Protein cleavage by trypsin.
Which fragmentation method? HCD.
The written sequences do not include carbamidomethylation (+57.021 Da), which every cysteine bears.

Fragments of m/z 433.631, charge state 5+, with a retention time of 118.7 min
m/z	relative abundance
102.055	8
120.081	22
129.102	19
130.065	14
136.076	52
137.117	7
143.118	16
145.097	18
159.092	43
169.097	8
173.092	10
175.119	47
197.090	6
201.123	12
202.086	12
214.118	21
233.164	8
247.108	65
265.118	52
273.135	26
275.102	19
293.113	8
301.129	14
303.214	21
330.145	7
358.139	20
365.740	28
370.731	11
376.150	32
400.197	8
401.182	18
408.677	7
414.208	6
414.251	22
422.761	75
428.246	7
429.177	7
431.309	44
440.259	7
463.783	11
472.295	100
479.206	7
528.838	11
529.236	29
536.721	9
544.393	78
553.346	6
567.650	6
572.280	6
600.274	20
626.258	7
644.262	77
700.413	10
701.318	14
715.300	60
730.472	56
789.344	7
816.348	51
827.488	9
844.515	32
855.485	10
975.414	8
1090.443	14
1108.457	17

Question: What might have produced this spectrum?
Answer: EYTAGREADDIVNWLKKR [99%]

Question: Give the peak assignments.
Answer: {"102.055": "a1", "136.076": "imm(Y)", "145.097": "internal-TA-CO", "159.092": "imm(W)", "173.092": "internal-TA", "175.119": "y1", "214.118": "internal-VN", "265.118": "a2", "273.135": "internal-NW-CO", "275.102": "b2-H2O", "293.113": "b2", "301.129": "internal-NW", "303.214": "y2", "365.740": "y5 2+", "376.150": "b3-H2O", "400.197": "internal-VNW", "414.208": "internal-AGRE", "414.251": "y6-NH3 2+", "422.761": "y6 2+", "431.309": "y3", "463.783": "y7-NH3 2+", "472.295": "y7 2+", "528.838": "y8 2+", "544.393": "y4", "730.472": "y5", "827.488": "y6-NH3", "844.515": "y6", "975.414": "b9-H2O", "1090.443": "b10-H2O", "1108.457": "b10"}

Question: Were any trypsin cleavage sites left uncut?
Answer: The missed-cleavage count is 3, with no cut after R6, K16 and K17.

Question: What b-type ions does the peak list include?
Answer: b2 and b10.